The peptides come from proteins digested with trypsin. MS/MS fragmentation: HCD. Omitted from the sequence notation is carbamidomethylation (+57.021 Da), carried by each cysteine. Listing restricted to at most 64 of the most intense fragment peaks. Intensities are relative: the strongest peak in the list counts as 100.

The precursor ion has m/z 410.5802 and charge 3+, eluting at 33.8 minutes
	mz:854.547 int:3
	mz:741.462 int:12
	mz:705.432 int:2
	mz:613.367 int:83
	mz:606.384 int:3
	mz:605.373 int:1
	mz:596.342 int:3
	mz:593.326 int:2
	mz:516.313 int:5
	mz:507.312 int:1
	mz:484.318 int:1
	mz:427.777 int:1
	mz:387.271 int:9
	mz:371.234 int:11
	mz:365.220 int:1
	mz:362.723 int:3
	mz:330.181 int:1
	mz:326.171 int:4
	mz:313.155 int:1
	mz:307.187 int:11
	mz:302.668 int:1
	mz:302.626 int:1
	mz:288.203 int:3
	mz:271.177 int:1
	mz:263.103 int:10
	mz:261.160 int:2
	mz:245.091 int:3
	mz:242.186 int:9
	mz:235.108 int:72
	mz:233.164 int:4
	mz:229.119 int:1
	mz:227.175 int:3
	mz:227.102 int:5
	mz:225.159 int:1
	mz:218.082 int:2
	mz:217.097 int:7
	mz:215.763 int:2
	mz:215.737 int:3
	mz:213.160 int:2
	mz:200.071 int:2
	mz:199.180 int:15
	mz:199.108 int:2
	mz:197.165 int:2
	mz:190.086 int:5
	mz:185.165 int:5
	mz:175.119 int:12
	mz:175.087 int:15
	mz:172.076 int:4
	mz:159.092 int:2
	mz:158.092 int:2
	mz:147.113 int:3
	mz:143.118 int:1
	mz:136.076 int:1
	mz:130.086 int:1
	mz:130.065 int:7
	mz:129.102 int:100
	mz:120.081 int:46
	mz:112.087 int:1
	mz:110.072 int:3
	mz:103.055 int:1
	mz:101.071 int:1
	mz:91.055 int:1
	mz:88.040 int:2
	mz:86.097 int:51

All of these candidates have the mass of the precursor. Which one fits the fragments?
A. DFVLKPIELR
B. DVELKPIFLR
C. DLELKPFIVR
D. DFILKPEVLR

Candidate D.

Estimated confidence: 99%
Peak identities: 86.097 = imm(L/I) | 88.040 = a1 | 112.087 = imm(R-NH3) | 120.081 = imm(F) | 158.092 = y1-NH3 | 175.119 = y1 | 185.165 = int VL-CO | 199.108 = int PE-CO | 199.180 = int IL-CO | 213.160 = int VL | 227.102 = int PE | 227.175 = int IL | 229.119 = int EV | 233.164 = int FI-CO | 235.108 = a2 | 242.186 = int LK | 245.091 = b2-H2O | 261.160 = int FI | 263.103 = b2 | 271.177 = y2-NH3 | 288.203 = y2 | 307.187 = y5++ | 326.171 = int PEV | 362.723 = y6-NH3++ | 371.234 = y6++ | 387.271 = y3 | 427.777 = y7++ | 484.318 = y8++ | 516.313 = y4 | 596.342 = y5-NH3 | 613.367 = y5 | 741.462 = y6 | 854.547 = y7